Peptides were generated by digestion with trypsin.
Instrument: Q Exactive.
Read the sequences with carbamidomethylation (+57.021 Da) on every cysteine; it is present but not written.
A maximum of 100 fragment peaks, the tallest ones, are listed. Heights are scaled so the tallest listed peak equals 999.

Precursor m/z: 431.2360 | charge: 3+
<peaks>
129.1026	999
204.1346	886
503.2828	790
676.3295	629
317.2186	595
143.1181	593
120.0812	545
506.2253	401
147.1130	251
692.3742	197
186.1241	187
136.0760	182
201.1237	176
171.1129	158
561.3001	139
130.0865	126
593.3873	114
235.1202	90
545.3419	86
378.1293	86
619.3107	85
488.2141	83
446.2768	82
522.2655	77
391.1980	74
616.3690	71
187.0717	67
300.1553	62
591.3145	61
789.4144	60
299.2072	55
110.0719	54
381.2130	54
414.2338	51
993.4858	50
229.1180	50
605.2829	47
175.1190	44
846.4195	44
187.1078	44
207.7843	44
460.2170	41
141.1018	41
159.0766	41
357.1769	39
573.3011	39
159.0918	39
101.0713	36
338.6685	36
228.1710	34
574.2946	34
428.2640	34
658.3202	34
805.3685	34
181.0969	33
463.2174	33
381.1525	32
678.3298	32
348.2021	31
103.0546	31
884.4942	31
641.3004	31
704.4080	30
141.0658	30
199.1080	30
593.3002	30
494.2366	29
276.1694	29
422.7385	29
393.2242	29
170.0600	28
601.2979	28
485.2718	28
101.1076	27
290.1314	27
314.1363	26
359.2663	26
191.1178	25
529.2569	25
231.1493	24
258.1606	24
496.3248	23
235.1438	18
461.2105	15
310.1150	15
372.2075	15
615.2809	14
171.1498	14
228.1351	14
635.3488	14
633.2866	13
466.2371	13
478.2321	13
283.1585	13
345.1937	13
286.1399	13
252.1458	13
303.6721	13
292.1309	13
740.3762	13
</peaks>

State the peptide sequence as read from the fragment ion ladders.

From precursor m/z 431.2360 and charge 3+, the neutral mass comes to 1290.686 Da.

Beginning at water plus a proton (19.018), read the y ions from the C-terminus:
y1 147.1130: +128.0952 = K
y2 204.1346: +57.0216 = G
y3 317.2186: +113.0840 = L/I
y? 503.2828: +186.0642 = a gap that may be W, or A + D, or E + G (this step gives no order)
y? 616.3690: +113.0862 = L/I
y? 846.4195: +230.0505 = perhaps D + D
y? 993.4858: +147.0663 = F
Subtract the last y ion from the whole peptide (MH+): 298.21 = an unread stretch

b ladder, starting at 1.007 for a proton, read from the N-terminus:
b2 171.1129: +170.1056 = a gap that may be A + V, or G + L/I (this step gives no order)
b3 299.2072: +128.0943 = K
b4 446.2768: +147.0696 = F
b5 561.3001: +115.0233 = D
b6 676.3295: +115.0294 = D
b7 789.4144: +113.0849 = L/I

What the steps support is [170.1056]KFDDL[186.0642]LGK; they leave the rest open. Each L may be isoleucine.

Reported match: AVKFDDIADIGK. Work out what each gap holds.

AV weighs 170.106, for the gap of 170.1056.
AD weighs 186.064, for the gap of 186.0642.
The whole peptide comes to 1290.682 Da, against 1290.686 measured.

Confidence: very strong
Identified fragments: imm K = 101.1076 | imm F = 120.0812 | y1-H2O = 129.1026 | y1-NH3 = 130.0865 | b3-H2O++ = 141.1018 | a2 = 143.1181 | y1 = 147.1130 | internal-AD-CO = 159.0766 | b2 = 171.1129 | y2-H2O = 186.1241 | internal-AD = 187.0717 | y2-NH3 = 187.1078 | internal-DI-CO = 201.1237 | y2 = 204.1346 | internal-VK = 228.1710 | internal-DI = 229.1180 | y5++ = 252.1458 | internal-KF = 276.1694 | internal-DIG = 286.1399 | b3 = 299.2072 | internal-DIA = 300.1553 | y3 = 317.2186 | b6++ = 338.6685 | internal-ADIG = 357.1769 | internal-FDD = 378.1293 | internal-KFD = 391.1980 | y4-H2O = 414.2338 | b4-H2O = 428.2640 | b4 = 446.2768 | y5-H2O = 485.2718 | y5 = 503.2828 | internal-KFDD = 506.2253 | b5 = 561.3001 | b11++ = 573.3011 | y6 = 616.3690 | b6-H2O = 658.3202 | b6 = 676.3295 | b7 = 789.4144 | y8 = 846.4195 | y9 = 993.4858